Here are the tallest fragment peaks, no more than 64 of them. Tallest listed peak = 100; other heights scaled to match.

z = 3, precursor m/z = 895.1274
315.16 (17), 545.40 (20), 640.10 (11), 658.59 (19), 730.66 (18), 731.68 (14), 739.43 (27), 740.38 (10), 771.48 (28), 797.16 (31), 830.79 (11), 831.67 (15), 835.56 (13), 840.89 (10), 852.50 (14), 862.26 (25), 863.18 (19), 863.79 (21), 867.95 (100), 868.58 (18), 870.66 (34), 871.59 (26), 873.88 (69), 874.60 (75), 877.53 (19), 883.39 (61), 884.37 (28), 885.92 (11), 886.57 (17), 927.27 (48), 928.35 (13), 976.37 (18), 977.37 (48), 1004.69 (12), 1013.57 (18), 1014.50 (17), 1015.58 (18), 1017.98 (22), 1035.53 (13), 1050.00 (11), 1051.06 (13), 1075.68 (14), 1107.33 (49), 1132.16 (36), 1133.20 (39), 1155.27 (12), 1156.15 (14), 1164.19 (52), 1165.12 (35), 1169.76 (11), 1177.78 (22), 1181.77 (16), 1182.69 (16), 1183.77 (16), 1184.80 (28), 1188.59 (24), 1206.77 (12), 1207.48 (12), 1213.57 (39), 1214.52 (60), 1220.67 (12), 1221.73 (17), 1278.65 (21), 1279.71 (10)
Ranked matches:
  EKVNNM[Oxidation]VLFDQATYDKLLTEAPK	99%
Modifications: oxidation on M6; Calculated monoisotopic mass: 2682.3575 Da; Precursor error: +1.1 ppm; Matched intensity: 32%; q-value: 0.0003; Observed mass: 2682.360 Da; Order not shown by the fragments: E1-K2, M6-V7, Q11-A12, D15-K16, T19-E20, P22-K23
What each peak is:
y3: 315.16
y5: 545.40
y11 2+: 640.10
y13 2+: 739.43
y7: 771.48
y14 2+: 797.16
b14 2+: 835.56
y15 2+: 870.66
y16 2+: 927.27
b17-H2O 2+: 1004.69
b17 2+: 1013.57
y18 2+: 1050.00
y19 2+: 1107.33
y20 2+: 1164.19
y10: 1177.78
b10-H2O: 1188.59
b10: 1206.77
y21 2+: 1213.57
b21 2+: 1220.67
y11: 1278.65
y11 iso1: 1279.71

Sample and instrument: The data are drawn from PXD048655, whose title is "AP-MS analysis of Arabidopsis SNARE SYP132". Material from Arabidopsis thaliana was analysed. The sample: material: plasma membrane fraction, GFP-trap co-immunoprecipitate. Enzyme: trypsin. Instrument used: LTQ Orbitrap Elite. Fragmentation used: CID. Fragment masses are of low resolution, good to about 0.5 m/z.